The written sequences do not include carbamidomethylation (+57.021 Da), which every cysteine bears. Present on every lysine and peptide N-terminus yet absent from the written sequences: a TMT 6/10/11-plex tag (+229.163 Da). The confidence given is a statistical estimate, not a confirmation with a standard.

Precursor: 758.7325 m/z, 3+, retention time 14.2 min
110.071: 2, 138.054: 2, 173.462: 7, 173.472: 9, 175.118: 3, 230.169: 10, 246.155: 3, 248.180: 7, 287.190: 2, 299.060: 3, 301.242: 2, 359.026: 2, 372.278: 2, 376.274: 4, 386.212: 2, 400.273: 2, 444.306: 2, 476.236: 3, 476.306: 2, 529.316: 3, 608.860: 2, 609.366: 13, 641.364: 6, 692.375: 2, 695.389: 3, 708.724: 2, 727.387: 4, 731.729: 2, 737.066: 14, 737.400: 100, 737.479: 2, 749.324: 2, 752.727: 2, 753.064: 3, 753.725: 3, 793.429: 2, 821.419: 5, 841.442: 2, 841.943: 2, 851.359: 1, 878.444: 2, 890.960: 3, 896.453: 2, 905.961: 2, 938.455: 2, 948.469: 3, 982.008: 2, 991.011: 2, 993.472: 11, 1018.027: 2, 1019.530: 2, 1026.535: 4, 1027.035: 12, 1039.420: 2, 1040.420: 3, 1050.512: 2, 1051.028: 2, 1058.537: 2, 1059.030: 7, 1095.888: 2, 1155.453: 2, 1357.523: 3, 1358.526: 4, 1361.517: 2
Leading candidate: GIEYEGN(+0.98)GGSEAM(+15.99)KK
Confidence: 0.99
Alternative assignments: nothing close
Formula: C89[13C]12H163N20[15N]3O33S; Precursor error: -2.7 ppm; Matched intensity: 56%; Bonds covered: 9 of 14; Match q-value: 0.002; Source protein: Small glutamine-rich tetratricopeptide repeat-containing protein 2-like protein (CTHT_0031300, G0S4K2); Protein's organism: Chaetomium thermophilum; Observed mass: 2273.176 Da; Residues whose order the peaks leave open: G8-E11, A12-K14
Identified fragments:
* 230.169 = tag ion
* 287.190 = b1
* 372.278 = a2
* 376.274 = y1
* 400.273 = b2
* 444.306 = y4-CH4SO++
* 476.306 = y4++
* 529.316 = b3
* 609.366 = y8-CH4SO++
* 641.364 = y8++
* 692.375 = b4
* 695.389 = y10-CH4SO++
* 727.387 = y10++
* 737.400 = p-CH4SO+++
* 752.727 = p-H2O+++
* 753.064 = p-NH3+++
* 793.429 = a5
* 821.419 = b5
* 878.444 = b6
* 993.472 = b7

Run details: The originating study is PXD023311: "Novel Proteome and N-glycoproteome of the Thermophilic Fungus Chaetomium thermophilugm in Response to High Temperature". Species of origin: Thermochaetoides thermophila. Experimental condition: strain: CGMCC 3.17990; material: mycelium; medium: CCM medium; time: 3 days growth; temperature: 30, 50 and 55 °C mixed in one TMT set; fraction: 9. Proteins were proteolysed with trypsin. Mass spectrometer Q Exactive Plus, fragmentation HCD.